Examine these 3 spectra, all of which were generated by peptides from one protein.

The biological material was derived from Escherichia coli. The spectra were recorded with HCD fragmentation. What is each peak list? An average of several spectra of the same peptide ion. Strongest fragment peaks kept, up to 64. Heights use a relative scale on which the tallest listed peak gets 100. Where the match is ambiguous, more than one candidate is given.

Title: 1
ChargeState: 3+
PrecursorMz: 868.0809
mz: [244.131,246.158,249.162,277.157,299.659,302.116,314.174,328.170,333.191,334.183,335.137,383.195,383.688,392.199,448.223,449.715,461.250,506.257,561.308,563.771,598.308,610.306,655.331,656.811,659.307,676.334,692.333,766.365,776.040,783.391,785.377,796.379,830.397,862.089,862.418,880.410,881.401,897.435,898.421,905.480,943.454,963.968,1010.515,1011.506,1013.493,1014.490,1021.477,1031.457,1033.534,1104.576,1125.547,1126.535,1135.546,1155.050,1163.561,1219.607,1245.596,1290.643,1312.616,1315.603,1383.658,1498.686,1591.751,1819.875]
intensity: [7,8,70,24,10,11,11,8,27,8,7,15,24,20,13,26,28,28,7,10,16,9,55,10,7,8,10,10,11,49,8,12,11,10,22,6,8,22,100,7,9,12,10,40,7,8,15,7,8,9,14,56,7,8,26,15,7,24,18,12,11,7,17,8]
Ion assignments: 246.16 is y2 | 333.19 is y3 | 461.25 is y4 | 598.31 is y5 | 299.66 is y5++ | 655.33 is y6 | 328.17 is y6++ | 783.39 is y7 | 392.20 is y7++ | 898.42 is y8 | 449.72 is y8++ | 1011.51 is y9 | 506.26 is y9++ | 1126.54 is y10 | 563.77 is y10++ | 1312.62 is y11 | 656.81 is y11++ | 1383.66 is y12 | 692.33 is y12++ | 1498.69 is y13 | 963.97 is y17++ | 1021.48 is y18++ | 1163.56 is y21++ | 776.04 is y21+++ | 830.40 is y22+++ | 277.16 is b2 | 334.18 is b3 | 448.22 is b4 | 561.31 is b5 | 676.33 is b6 | 905.48 is b8 | 1033.53 is b9 | 1104.58 is b10 | 1219.61 is b11 | 610.31 is b11++ | 1290.64 is b12 | 1591.75 is b14 | 796.38 is b14++ | 1819.88 is b16 | 1135.55 is b20++ | 766.37 is y7-NH3 | 383.20 is y7-H2O++ | 383.69 is y7-NH3++ | 880.41 is y8-H2O | 881.40 is y8-NH3 | 1155.05 is y21-NH3++ | 659.31 is b6-NH3 | 249.16 is a2 | 862.09 is prec-H2O+++ | 862.42 is prec-NH3+++ | 244.13 is internal DK | 302.12 is internal WD | 335.14 is internal YGN
Best match: LYGNLDKTQADAWDIN[Deamidated]QGHQSAR (firm, 99%)

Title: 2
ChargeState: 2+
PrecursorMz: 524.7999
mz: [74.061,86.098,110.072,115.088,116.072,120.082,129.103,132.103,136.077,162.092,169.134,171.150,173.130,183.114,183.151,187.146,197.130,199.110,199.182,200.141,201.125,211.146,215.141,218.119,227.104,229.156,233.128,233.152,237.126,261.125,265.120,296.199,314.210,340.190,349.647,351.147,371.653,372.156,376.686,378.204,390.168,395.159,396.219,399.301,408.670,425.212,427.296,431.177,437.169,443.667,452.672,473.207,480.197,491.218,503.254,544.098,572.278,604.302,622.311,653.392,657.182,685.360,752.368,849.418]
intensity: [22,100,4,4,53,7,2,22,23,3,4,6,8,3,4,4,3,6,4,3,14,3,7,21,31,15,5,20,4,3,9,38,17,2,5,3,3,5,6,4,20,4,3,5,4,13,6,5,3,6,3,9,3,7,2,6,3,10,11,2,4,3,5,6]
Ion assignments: 132.10 is y1 | 233.15 is y2 | 396.22 is y3 | 622.31 is y5 | 201.13 is b2 | 314.21 is b3 | 427.30 is b4 | 653.39 is b6 | 215.14 is y2-H2O | 378.20 is y3-H2O | 604.30 is y5-H2O | 183.11 is b2-H2O | 296.20 is b3-H2O | 173.13 is a2 | 399.30 is a4 | 183.15 is internal IP-CO | 199.11 is internal PE-CO | 211.15 is internal IP | 227.10 is internal PE | 237.13 is internal YT-CO | 265.12 is internal YT | 340.19 is internal IPE | 372.16 is internal PEY-H2O | 390.17 is internal PEY | 491.22 is internal PEYT | 503.25 is internal IPEY | 74.06 is imm T | 86.10 is imm L/I | 136.08 is imm Y
Best match: LSIIPEYTL (firm, 99%)

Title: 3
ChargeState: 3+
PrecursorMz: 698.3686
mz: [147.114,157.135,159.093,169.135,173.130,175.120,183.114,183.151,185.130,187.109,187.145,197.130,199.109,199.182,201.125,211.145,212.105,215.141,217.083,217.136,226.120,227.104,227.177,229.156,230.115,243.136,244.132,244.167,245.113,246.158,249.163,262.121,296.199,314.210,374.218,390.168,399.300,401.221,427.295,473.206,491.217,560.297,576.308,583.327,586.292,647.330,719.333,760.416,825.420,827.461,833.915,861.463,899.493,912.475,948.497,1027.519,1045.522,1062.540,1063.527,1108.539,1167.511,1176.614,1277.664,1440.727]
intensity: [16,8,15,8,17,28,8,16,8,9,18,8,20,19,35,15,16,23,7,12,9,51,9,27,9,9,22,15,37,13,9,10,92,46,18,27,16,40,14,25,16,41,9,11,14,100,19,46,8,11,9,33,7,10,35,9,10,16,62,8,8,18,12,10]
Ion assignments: 175.12 is y1 | 246.16 is y2 | 374.22 is y3 | 560.30 is y4 | 647.33 is y5 | 760.42 is y6 | 861.46 is y7 | 948.50 is y8 | 1063.53 is y9 | 1176.61 is y10 | 1277.66 is y11 | 1440.73 is y12 | 833.92 is y14++ | 201.13 is b2 | 314.21 is b3 | 427.30 is b4 | 1045.52 is y9-H2O | 183.11 is b2-H2O | 296.20 is b3-H2O | 899.49 is b8-H2O | 173.13 is a2 | 399.30 is a4 | 183.15 is internal IP-CO | 187.15 is internal TL-CO | 197.13 is internal TL-H2O | 199.11 is internal PE-CO | 199.18 is internal II-CO | 211.15 is internal IP | 215.14 is internal TL | 227.10 is internal PE | 227.18 is internal II | 390.17 is internal PEY | 491.22 is internal PEYT | 719.33 is internal PEYTLN[Deamidated] | 159.09 is imm W
Best match: LSIIPEYTLN[Deamidated]STLSWQAR (firm, 99%)

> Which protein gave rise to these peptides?
Ferrienterobactin receptor (fepA, P05825).

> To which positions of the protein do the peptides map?
LYGNLDKTQADAWDINQGHQSAR (213-235), LSIIPEYTL (621-629), LSIIPEYTLNSTLSWQAR (621-638).

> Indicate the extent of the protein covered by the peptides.
5% (41 of 746 residues).